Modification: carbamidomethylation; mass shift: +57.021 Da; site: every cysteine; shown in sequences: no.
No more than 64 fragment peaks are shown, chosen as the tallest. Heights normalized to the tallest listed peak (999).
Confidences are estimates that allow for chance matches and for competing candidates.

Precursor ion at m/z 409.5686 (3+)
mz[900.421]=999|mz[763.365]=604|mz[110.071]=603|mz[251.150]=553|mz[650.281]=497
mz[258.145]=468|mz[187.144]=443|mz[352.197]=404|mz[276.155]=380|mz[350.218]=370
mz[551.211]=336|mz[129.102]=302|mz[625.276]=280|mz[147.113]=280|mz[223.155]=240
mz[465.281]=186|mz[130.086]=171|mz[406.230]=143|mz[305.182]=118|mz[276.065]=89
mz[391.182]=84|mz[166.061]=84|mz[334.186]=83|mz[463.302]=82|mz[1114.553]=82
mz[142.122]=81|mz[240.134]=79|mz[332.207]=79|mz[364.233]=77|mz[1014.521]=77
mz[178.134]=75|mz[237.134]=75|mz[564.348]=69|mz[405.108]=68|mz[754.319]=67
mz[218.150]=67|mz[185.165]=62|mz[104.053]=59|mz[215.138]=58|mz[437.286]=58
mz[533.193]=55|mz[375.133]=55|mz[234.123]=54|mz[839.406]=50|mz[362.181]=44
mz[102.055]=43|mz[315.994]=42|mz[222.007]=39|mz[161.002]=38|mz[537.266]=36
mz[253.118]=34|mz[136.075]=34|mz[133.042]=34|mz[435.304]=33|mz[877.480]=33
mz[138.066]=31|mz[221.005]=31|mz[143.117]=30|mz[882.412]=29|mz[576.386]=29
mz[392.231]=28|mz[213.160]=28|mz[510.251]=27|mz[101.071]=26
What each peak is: y1 +K at 147.113, y2 +A at 218.150, y3 +S at 305.182, y4 +T at 406.230, y5 +M at 537.266, y8 +ILN at 877.480, b2 +IV at 213.160, b3 +H at 350.218, b4 +I at 463.302, b5 +L at 576.386, y1-H2O at 129.102, y1-NH3 at 130.086, b3-H2O at 332.207, a2 at 185.165, a4 at 435.304, int HIL at 364.233, immonium M at 104.053, immonium H at 110.071
Proposed peptides: {"IVHILNMTSAK": "almost certain"}
Modified residues: none
Mass error: -1.1 ppm
Bond coverage: 9 of 10
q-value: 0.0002
Neutral mass: 1225.684 Da

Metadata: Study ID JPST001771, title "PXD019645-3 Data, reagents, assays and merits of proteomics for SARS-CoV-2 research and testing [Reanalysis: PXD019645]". Sample conditions: material: cells. Digested with trypsin. Data acquired on Orbitrap Fusion Lumos.